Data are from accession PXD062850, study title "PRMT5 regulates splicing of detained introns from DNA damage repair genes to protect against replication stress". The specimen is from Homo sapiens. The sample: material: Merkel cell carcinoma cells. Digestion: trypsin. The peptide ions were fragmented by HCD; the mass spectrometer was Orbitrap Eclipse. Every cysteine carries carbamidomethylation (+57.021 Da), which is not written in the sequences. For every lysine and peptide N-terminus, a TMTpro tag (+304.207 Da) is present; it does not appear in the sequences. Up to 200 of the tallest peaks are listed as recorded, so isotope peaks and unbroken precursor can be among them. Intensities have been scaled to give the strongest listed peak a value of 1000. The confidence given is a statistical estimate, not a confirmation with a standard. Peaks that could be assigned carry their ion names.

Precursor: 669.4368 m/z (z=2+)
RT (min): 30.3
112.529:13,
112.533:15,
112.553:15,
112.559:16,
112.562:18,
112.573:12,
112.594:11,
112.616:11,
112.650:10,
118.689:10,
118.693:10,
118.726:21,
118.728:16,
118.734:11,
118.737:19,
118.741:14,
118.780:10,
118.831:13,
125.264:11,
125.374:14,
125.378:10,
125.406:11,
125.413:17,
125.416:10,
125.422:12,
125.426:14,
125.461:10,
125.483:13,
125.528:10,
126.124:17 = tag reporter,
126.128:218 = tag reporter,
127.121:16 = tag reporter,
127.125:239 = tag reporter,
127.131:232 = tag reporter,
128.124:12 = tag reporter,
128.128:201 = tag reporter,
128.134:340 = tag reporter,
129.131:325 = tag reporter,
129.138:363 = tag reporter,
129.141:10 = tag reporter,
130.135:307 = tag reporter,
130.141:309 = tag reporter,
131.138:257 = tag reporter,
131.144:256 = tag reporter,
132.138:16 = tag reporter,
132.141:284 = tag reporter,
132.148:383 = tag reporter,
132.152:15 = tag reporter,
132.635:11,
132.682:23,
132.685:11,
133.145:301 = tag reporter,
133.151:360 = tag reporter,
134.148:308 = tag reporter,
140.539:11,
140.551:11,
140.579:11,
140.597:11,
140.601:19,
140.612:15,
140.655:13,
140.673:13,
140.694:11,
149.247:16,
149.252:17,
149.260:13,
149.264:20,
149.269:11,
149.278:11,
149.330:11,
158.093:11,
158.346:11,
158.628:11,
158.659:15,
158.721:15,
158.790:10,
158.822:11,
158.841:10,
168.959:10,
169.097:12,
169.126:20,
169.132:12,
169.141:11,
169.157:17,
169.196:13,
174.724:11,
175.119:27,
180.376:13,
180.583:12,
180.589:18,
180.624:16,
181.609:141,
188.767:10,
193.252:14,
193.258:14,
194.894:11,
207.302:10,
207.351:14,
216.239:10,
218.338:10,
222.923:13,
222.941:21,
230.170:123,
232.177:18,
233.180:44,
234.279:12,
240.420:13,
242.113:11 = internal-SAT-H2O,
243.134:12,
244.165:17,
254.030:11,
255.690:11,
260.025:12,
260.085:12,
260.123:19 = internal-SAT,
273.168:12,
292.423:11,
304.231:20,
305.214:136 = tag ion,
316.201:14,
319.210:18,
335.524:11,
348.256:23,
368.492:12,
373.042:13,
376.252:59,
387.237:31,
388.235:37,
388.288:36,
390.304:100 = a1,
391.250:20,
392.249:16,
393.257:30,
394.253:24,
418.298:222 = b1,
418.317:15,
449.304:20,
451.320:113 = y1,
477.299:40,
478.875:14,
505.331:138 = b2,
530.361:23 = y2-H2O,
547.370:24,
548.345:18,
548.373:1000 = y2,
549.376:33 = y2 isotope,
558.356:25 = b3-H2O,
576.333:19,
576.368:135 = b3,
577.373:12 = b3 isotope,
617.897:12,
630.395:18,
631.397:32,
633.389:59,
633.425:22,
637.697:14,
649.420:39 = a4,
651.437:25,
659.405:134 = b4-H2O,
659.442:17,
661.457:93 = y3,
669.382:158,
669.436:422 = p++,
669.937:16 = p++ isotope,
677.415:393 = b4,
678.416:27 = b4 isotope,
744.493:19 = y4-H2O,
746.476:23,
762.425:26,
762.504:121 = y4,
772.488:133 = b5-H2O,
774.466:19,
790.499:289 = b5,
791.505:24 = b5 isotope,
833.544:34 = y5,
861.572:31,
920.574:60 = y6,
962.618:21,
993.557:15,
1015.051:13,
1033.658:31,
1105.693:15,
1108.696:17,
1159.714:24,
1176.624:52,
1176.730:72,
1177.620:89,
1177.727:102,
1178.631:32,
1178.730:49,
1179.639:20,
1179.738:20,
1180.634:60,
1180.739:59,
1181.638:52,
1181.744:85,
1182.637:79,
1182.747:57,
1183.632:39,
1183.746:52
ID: ISATIPK 60% or LSATIPK 40%